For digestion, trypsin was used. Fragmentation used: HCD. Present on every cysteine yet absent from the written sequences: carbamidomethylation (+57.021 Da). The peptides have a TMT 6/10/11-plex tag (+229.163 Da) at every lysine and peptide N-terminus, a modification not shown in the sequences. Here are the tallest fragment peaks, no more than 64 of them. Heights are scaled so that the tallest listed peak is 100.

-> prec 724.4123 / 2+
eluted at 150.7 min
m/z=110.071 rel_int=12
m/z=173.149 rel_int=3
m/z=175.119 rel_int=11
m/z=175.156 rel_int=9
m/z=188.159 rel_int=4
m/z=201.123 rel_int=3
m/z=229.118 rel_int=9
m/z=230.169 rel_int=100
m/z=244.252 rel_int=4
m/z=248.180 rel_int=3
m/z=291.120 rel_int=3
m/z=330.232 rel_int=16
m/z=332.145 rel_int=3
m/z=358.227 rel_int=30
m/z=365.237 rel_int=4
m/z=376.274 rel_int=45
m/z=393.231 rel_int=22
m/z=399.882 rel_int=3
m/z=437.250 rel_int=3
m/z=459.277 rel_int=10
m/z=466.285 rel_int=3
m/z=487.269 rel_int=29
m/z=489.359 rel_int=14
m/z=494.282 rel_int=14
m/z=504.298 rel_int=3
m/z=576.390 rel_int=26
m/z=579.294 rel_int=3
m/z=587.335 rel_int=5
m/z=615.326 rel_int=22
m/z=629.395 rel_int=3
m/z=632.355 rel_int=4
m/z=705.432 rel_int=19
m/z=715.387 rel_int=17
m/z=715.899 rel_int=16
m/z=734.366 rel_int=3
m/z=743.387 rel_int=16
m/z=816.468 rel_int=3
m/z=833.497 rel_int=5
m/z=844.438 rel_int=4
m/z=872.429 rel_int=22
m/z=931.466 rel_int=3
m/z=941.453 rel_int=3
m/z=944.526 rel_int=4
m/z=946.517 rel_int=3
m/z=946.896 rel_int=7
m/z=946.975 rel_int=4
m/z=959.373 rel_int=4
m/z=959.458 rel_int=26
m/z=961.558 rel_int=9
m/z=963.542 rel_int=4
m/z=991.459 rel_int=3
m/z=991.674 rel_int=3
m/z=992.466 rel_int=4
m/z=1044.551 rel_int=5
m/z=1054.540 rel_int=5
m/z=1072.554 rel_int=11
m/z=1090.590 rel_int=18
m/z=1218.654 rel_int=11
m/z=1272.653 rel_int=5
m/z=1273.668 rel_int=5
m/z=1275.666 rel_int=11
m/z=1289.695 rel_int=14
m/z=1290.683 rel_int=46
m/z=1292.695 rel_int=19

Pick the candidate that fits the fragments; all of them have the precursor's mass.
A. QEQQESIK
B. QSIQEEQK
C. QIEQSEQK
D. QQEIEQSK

QEQQESIK, choice A. b and y ions that find a matching peak: 14 for A, 4 for B, 4 for C and 6 for D.

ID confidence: high
Fragment assignments: tag ion = 230.169 | y1 = 376.274 | b1 = 358.227 | b2 = 487.269 | b6 = 959.458 | y3 = 576.390 | b5 = 872.429 | b3 = 615.326 | y4 = 705.432 | y7 = 1090.590 | a4 = 715.387 | b4 = 743.387 | a1 = 330.232 | prec-NH3 2+ = 715.899 | y2 = 489.359 | b7 = 1072.554 | a2 = 459.277 | y6 = 961.558 | a7 = 1044.551 | y5 = 833.497 | b7-H2O = 1054.540 | a3 = 587.335 | a5 = 844.438 | y6-NH3 = 944.526 | a6 = 931.466 | internal SI = 201.123 | b6-H2O = 941.453 | y5-NH3 = 816.468